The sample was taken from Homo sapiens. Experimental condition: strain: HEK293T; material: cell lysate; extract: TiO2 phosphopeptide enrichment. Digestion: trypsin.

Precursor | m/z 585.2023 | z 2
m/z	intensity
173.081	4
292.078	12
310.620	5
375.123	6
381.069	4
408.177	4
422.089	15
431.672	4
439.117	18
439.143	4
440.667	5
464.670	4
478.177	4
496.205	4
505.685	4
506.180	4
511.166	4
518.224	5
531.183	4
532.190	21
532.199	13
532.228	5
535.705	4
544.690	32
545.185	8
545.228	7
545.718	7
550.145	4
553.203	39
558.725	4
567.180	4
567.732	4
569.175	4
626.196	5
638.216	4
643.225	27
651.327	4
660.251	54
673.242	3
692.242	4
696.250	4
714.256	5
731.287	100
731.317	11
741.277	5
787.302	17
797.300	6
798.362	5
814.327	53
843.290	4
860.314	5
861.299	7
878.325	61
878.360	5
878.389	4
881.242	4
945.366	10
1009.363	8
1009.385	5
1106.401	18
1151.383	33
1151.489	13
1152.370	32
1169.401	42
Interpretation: C[Carbamidomethyl]MM[Oxidation]AQY[Phospho]NR, 99%
Formula: C42H69N14O17PS3
Monoisotopic mass: 1168.3865 Da
Precursor mass error: +3.0 ppm
Bond coverage: 6 of 7
Protein: Stress-induced-phosphoprotein 1 (STIP1, P31948)
Position in protein: 471-478
Species: Homo sapiens
Identified fragments: 532.19 -> y3, 660.25 -> y4, 731.29 -> y5, 878.33 -> y6, 1009.36 -> y7, 292.08 -> b2, 439.12 -> b3, 638.22 -> b5, 881.24 -> b6, 643.23 -> y4-NH3, 714.26 -> y5-NH3, 814.33 -> y6-CH4SO, 861.30 -> y6-NH3, 945.37 -> y7-CH4SO, 553.20 -> precursor-CH4SO^2+, 1169.40 -> precursor, 478.18 -> int(MM[Oxidation]AQ)